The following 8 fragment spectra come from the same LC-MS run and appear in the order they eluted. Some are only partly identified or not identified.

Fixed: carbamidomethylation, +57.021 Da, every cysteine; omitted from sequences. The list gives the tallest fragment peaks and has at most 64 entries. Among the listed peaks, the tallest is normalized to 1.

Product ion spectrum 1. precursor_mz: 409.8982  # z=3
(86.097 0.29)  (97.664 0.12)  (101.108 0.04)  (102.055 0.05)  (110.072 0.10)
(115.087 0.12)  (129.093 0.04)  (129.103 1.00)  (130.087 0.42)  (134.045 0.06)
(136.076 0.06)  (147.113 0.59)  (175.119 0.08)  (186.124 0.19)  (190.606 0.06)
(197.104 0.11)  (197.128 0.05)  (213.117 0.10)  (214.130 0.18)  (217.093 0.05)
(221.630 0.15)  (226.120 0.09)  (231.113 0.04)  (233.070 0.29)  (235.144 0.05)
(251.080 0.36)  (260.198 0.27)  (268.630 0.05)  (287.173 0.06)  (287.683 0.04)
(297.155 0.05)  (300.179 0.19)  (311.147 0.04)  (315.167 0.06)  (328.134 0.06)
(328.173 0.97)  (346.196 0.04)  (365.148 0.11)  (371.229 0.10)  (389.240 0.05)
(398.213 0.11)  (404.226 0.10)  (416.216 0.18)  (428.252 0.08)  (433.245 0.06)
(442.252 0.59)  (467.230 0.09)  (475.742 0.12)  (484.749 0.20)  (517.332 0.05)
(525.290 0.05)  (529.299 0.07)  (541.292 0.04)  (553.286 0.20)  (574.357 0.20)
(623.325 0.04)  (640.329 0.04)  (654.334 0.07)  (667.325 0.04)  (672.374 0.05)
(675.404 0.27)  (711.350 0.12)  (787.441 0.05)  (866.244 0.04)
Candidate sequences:
#1 GRNPQTGKEIK: very high
Formula: C51H90N18O17
What each peak is:
* 147.113 = y1 +K
* 260.198 = y2 +I
* 389.240 = y3 +E
* 517.332 = y4 +K
* 574.357 = y5 +G
* 287.683 = y5^2
* 675.404 = y6 +T
* 214.130 = b2 +GR
* 328.173 = b3 +N
* 213.117 = b4^2 +P
* 553.286 = b5 +Q
* 654.334 = b6 +T
* 711.350 = b7 +G
* 484.749 = b9^2 +KE
* 541.292 = b10^2 +I
* 129.103 = y1-18
* 130.087 = y1-17
* 371.229 = y3-18
* 442.252 = y8-17^2
* 197.104 = b2-17
* 311.147 = b3-17
* 268.630 = b5-17^2
* 475.742 = b9-18^2
* 300.179 = a3
* 525.290 = a5
* 404.226 = parent-17^3
* 186.124 = internal-GK
* 226.120 = internal-PQ
* 287.173 = internal-TGK
* 297.155 = internal-GKE-18
* 315.167 = internal-GKE
* 416.216 = internal-TGKE
* 428.252 = internal-GKEI
* 86.097 = imm. L/I
* 101.108 = imm. K
* 102.055 = imm. E

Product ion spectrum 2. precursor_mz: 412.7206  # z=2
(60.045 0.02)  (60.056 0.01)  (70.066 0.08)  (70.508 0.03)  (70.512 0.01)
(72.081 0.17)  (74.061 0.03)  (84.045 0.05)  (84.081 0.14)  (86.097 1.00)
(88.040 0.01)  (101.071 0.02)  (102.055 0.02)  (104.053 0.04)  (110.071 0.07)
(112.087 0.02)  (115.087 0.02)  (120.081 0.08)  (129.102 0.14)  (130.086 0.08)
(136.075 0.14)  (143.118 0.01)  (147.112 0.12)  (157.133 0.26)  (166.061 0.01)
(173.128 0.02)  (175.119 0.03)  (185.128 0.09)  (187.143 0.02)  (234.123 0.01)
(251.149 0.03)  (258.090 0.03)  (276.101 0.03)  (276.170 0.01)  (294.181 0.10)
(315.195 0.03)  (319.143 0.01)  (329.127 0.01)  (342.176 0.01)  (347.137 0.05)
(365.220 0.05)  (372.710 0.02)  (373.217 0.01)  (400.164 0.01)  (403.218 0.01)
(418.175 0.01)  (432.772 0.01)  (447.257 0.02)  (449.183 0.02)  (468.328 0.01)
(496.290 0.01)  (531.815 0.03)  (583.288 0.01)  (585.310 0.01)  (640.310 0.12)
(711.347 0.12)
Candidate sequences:
#1 IAGSMAFK: moderate
#2 LAGSMAFK: very low
The sequence fits with Ile and with Leu.
What each peak is for the first candidate:
* 147.112 = y1 +K
* 294.181 = y2 +F
* 365.220 = y3 +A
* 583.288 = y5 +SM
* 640.310 = y6 +G
* 711.347 = y7 +A
* 185.128 = b2 +IA
* 129.102 = y1-18
* 130.086 = y1-17
* 276.170 = y2-18
* 157.133 = a2
* 258.090 = internal-GSM-18
* 276.101 = internal-GSM
* 347.137 = internal-AGSM
* 60.045 = imm. S
* 84.081 = imm. K-17
* 86.097 = imm. L/I
* 104.053 = imm. M
* 120.081 = imm. F

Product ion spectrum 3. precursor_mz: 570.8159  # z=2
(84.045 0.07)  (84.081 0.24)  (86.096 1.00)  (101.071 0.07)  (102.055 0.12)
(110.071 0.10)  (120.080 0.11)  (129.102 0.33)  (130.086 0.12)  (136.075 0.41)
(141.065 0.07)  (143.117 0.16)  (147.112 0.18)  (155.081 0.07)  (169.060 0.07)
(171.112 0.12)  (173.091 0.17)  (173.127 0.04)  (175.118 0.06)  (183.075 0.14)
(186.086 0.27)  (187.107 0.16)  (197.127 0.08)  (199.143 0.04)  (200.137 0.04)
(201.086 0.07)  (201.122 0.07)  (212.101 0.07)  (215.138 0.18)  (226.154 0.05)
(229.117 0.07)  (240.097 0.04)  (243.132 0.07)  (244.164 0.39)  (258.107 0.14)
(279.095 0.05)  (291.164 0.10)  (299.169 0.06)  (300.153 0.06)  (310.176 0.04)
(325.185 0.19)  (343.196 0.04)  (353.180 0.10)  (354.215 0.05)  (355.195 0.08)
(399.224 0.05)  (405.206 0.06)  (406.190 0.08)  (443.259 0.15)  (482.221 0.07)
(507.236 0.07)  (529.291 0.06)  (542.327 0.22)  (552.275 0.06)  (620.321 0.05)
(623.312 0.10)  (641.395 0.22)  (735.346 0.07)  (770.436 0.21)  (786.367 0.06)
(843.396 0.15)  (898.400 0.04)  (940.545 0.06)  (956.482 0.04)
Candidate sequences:
#1 EAGIEVVAQPK: very high
Formula: C50H85N13O17
What each peak is:
* 147.112 = y1 +K
* 244.164 = y2 +P
* 443.259 = y4 +AQ
* 542.327 = y5 +V
* 641.395 = y6 +V
* 770.436 = y7 +E
* 940.545 = y9 +GI
* 201.086 = b2 +EA
* 258.107 = b3 +G
* 129.102 = y1-18
* 130.086 = y1-17
* 226.154 = y2-18
* 355.195 = y3-17
* 183.075 = b2-18
* 240.097 = b3-18
* 353.180 = b4-18
* 482.221 = b5-18
* 102.055 = a1
* 173.091 = a2
* 143.117 = internal-GI-28
* 171.112 = internal-GI
* 199.143 = internal-VV
* 201.122 = internal-EV-28
* 215.138 = internal-IE-28
* 229.117 = internal-EV
* 243.132 = internal-IE
* 299.169 = internal-VAQ
* 300.153 = internal-GIE
* 399.224 = internal-GIEV
* 84.045 = imm. E-18
* 84.081 = imm. K-17
* 86.096 = imm. L/I
* 101.071 = imm. Q

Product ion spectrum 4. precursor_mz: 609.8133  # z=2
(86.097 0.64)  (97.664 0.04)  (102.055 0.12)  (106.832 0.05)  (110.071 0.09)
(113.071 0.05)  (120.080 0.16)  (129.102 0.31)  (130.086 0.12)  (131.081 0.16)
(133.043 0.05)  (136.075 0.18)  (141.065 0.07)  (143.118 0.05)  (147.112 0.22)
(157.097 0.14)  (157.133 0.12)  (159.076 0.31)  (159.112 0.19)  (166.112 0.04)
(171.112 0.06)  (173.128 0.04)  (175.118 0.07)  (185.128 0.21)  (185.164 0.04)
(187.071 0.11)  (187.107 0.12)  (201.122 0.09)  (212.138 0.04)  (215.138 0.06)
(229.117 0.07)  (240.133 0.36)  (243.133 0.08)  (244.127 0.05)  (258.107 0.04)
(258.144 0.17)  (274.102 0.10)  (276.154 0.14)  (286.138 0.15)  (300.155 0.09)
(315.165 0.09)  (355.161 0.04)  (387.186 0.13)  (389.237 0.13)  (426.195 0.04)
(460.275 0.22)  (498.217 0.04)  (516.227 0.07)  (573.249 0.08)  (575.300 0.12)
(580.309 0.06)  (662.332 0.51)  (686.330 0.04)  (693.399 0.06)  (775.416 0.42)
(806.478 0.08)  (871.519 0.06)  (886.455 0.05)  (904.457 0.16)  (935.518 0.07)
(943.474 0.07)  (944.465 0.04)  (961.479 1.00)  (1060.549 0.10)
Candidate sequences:
#1 ASVGEISDALEK: very high
Formula: C51H87N13O21
What each peak is:
* 147.112 = y1 +K
* 276.154 = y2 +E
* 389.237 = y3 +L
* 460.275 = y4 +A
* 575.300 = y5 +D
* 662.332 = y6 +S
* 775.416 = y7 +I
* 904.457 = y8 +E
* 961.479 = y9 +G
* 1060.549 = y10 +V
* 159.076 = b2 +AS
* 258.144 = b3 +V
* 315.165 = b4 +G
* 943.474 = b10
* 129.102 = y1-18
* 130.086 = y1-17
* 886.455 = y8-18
* 141.065 = b2-18
* 240.133 = b3-18
* 426.195 = b5-18
* 131.081 = a2
* 157.097 = internal-VG
* 157.133 = internal-AL-28
* 159.112 = internal-SV-28
* 173.128 = internal-IS-28
* 185.128 = internal-AL
* 187.071 = internal-GE
* 187.107 = internal-SV
* 201.122 = internal-IS
* 215.138 = internal-EI-28
* 243.133 = internal-EI
* 244.127 = internal-SVG
* 274.102 = internal-SDA
* 286.138 = internal-VGE
* 300.155 = internal-GEI
* 387.186 = internal-GEIS
* 86.097 = imm. L/I
* 102.055 = imm. E

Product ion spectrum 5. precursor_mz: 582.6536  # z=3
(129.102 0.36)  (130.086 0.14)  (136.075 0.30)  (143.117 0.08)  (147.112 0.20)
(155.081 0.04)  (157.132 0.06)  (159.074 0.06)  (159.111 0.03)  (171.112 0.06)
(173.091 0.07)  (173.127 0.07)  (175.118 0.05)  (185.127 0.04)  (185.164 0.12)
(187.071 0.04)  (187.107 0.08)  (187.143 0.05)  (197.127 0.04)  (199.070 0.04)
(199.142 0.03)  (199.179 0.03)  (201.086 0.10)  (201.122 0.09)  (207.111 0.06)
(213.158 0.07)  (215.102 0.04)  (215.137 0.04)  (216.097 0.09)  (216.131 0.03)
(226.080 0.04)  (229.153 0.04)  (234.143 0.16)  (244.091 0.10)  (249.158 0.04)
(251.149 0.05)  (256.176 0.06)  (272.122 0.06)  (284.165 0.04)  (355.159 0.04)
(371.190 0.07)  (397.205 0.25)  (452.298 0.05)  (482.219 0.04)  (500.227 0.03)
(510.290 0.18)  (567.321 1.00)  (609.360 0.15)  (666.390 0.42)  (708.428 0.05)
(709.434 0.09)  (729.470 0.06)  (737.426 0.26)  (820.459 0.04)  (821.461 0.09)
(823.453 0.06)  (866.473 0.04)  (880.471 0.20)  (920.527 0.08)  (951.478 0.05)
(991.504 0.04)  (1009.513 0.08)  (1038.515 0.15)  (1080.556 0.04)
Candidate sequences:
#1 RVPVDVAEGDVVIYSK: very high
Formula: C78H128N20O25
What each peak is:
* 147.112 = y1 +K
* 234.143 = y2 +S
* 397.205 = y3 +Y
* 510.290 = y4 +I
* 609.360 = y5 +V
* 708.428 = y6 +V
* 823.453 = y7 +D
* 880.471 = y8 +G
* 1009.513 = y9 +E
* 1080.556 = y10 +A
* 256.176 = b2 +RV
* 452.298 = b4 +PV
* 567.321 = b5 +D
* 284.165 = b5^2
* 666.390 = b6 +V
* 737.426 = b7 +A
* 866.473 = b8 +E
* 1038.515 = b10 +GD
* 129.102 = y1-18
* 130.086 = y1-17
* 216.131 = y2-18
* 991.504 = y9-18
* 709.434 = a7
* 143.117 = internal-VA-28
* 159.074 = internal-EG-28
* 171.112 = internal-VA
* 173.091 = internal-AE-28
* 185.164 = internal-VI-28
* 187.071 = internal-EG
* 187.107 = internal-VD-28
* 197.127 = internal-VP
* 199.142 = internal-VV
* 201.086 = internal-AE
* 213.158 = internal-VI
* 215.102 = internal-VD
* 272.122 = internal-GDV
* 371.190 = internal-GDVV
* 136.075 = imm. Y

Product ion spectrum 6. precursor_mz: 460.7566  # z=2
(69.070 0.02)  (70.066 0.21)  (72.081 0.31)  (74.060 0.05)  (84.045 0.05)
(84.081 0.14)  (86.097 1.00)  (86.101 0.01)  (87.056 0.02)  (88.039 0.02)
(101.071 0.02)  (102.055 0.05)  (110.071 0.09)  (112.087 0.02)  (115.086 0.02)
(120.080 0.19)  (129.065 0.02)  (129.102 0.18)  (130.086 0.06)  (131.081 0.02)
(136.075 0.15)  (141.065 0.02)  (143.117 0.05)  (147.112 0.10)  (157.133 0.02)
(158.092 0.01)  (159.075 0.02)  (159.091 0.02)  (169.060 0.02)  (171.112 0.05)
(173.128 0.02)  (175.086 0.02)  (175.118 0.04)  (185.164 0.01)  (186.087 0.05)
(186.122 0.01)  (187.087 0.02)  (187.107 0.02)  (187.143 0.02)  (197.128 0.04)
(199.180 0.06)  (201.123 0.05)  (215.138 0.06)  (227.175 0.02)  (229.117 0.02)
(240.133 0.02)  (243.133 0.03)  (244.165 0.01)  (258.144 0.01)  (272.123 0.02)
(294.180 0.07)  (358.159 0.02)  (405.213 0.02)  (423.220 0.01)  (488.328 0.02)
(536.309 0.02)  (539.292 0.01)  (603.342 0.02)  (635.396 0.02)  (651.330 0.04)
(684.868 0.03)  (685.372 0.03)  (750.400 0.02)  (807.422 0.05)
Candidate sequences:
#1 LGVDLEFK: high
#2 LGVEVEFK: very low
The evidence is split between these peptides.
Formula: C43H69N9O13
What each peak is for the first candidate:
* 147.112 = y1 +K
* 294.180 = y2 +F
* 423.220 = y3 +E
* 536.309 = y4 +L
* 651.330 = y5 +D
* 750.400 = y6 +V
* 807.422 = y7 +G
* 171.112 = b2 +LG
* 129.102 = y1-18
* 130.086 = y1-17
* 405.213 = y3-18
* 143.117 = a2
* 201.123 = internal-DL-28
* 215.138 = internal-LE-28
* 229.117 = internal-DL
* 243.133 = internal-LE
* 272.123 = internal-GVD
* 358.159 = internal-DLE
* 72.081 = imm. V
* 84.045 = imm. E-18
* 84.081 = imm. K-17
* 86.097 = imm. L/I
* 88.039 = imm. D
* 102.055 = imm. E
* 120.080 = imm. F

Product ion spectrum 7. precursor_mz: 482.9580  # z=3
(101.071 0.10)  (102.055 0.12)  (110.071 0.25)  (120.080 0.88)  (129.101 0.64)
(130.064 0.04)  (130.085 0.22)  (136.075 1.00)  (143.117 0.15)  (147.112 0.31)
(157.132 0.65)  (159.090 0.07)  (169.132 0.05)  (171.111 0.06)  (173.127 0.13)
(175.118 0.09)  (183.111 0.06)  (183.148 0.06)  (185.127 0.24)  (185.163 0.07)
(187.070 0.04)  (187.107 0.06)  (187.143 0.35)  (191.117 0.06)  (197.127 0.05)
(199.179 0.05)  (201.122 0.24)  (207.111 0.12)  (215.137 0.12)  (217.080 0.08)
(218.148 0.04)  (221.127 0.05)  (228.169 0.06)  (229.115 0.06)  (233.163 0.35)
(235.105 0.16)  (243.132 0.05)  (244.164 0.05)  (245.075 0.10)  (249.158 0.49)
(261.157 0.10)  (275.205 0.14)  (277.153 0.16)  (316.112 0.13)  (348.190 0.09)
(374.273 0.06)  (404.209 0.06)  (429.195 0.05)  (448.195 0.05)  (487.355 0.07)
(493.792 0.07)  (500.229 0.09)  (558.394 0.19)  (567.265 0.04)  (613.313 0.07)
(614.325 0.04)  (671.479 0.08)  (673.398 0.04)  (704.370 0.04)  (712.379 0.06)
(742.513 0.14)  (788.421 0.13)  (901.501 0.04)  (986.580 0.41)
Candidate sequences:
#1 LYAIDEAIALVKK: very high
Formula: C68H115N15O19
What each peak is:
* 147.112 = y1 +K
* 275.205 = y2 +K
* 374.273 = y3 +V
* 487.355 = y4 +L
* 558.394 = y5 +A
* 671.479 = y6 +I
* 742.513 = y7 +A
* 986.580 = y9 +DE
* 493.792 = y9^2
* 277.153 = b2 +LY
* 348.190 = b3 +A
* 129.101 = y1-18
* 130.085 = y1-17
* 249.158 = a2
* 316.112 = internal-DEA
* 429.195 = internal-AIDE
* 102.055 = imm. E
* 136.075 = imm. Y

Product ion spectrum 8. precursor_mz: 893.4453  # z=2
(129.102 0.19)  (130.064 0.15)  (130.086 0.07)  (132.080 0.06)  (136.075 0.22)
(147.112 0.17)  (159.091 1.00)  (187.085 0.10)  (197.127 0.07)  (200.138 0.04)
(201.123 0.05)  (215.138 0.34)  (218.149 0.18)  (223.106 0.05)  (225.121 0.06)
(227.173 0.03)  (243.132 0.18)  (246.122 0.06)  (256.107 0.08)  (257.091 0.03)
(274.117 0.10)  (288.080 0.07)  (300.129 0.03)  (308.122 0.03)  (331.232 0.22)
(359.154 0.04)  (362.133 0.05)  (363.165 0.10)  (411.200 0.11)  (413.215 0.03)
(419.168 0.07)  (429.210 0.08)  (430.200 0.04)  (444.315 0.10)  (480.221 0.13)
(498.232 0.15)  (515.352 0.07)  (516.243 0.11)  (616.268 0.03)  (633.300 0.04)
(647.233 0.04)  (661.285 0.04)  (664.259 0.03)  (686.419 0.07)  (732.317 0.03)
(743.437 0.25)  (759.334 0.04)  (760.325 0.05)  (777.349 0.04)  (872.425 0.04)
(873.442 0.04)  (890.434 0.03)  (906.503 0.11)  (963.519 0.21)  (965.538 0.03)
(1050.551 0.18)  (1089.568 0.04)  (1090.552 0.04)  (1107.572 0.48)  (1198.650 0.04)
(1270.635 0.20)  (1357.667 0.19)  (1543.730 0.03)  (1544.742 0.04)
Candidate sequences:
#1 EIWSYGSGYGGNAILAK: very high
Formula: C82H120N20O25
What each peak is:
* 147.112 = y1 +K
* 218.149 = y2 +A
* 331.232 = y3 +L
* 444.315 = y4 +I
* 515.352 = y5 +A
* 686.419 = y7 +GN
* 743.437 = y8 +G
* 906.503 = y9 +Y
* 963.519 = y10 +G
* 1050.551 = y11 +S
* 1107.572 = y12 +G
* 1270.635 = y13 +Y
* 1357.667 = y14 +S
* 243.132 = b2 +EI
* 429.210 = b3 +W
* 516.243 = b4 +S
* 129.102 = y1-18
* 130.086 = y1-17
* 200.138 = y2-18
* 201.123 = y2-17
* 1089.568 = y12-18
* 1090.552 = y12-17
* 225.121 = b2-18
* 411.200 = b3-18
* 498.232 = b4-18
* 215.138 = a2
* 227.173 = internal-IL
* 246.122 = internal-WS-28
* 256.107 = internal-WS-18
* 274.117 = internal-WS
* 300.129 = internal-GGNA
* 308.122 = internal-SYG
* 136.075 = imm. Y
* 159.091 = imm. W

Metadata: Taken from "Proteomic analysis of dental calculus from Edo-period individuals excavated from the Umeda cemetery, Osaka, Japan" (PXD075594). Recorded for this sample: organism: Homo sapiens; material: dental calculus (archaeological). Proteins were digested with trypsin. The instrument in this experiment was Q Exactive Plus; ions were fragmented by HCD.